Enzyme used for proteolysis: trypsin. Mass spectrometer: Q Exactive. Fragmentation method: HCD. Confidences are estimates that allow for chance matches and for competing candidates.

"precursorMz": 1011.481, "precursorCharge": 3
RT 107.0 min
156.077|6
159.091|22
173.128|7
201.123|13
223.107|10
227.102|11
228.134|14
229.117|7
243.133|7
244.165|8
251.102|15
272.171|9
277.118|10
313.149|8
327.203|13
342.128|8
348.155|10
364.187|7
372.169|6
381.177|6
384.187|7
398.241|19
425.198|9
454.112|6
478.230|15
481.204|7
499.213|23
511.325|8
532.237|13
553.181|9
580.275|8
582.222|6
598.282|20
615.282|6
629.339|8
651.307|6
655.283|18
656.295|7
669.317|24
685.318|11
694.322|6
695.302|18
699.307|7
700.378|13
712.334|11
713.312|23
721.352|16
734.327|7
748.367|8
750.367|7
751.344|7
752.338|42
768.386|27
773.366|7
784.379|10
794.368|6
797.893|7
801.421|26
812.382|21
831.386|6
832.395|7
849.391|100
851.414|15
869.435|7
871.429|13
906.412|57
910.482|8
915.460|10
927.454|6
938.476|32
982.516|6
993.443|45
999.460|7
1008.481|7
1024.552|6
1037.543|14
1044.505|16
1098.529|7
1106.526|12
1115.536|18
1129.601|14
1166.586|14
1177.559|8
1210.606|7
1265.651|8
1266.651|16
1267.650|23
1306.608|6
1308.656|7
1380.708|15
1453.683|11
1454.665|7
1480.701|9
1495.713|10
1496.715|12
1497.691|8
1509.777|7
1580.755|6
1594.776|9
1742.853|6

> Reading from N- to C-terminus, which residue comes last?
H = histidine.

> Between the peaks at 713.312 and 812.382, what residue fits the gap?
Gap of 99.070 observed, consistent with residue mass 99.068 for valine (V).

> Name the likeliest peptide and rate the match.
SYIEGYVPSQADVAVFEAISGPPPADLCH
Assignment confidence: 99%
Could also be: -

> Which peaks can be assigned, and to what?
156.077: y1
223.107: a2
251.102: b2
313.149: internal PSQ
348.155: internal FEA
364.187: b3
372.169: y3
381.177: internal PPAD
384.187: internal PSQA
425.198: y8++
478.230: internal PPPAD
499.213: internal PSQAD
532.237: b5-H2O
580.275: y12-H2O++
598.282: internal PSQADV
655.283: y6
685.318: a6
695.302: b6-H2O
713.312: b6
734.327: y7-H2O
752.338: y7
794.368: b7-H2O
812.382: b7
831.386: y8-H2O
849.391: y8
906.412: y9
993.443: y10
1106.526: y11
1177.559: y12
1306.608: y13
1453.683: y14
1480.701: b14

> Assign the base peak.
The ion y8 accounts for m/z 849.391: the last 8 residues (PPPADLCH), charge 1+.

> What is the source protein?
Elongation factor 1-beta (Eef1b2, A6IPG1), residues 23 to 51.